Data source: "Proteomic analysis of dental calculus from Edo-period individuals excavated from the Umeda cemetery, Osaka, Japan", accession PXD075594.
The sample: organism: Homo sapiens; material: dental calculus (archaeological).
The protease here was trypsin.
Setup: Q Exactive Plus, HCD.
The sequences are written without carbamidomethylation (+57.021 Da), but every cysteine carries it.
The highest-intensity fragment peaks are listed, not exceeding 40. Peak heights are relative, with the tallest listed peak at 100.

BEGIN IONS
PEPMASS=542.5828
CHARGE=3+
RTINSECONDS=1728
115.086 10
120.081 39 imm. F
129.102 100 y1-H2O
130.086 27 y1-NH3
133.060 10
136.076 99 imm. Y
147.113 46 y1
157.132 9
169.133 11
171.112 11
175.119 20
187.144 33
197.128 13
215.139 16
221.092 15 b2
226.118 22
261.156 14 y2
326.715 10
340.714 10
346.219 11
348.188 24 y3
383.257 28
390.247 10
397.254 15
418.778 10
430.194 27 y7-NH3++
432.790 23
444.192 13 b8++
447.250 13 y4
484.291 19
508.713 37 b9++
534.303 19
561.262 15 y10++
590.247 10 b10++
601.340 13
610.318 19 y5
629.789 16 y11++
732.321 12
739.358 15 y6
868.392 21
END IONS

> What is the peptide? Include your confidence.
  YGFHGTSHEYVSNK (0.99)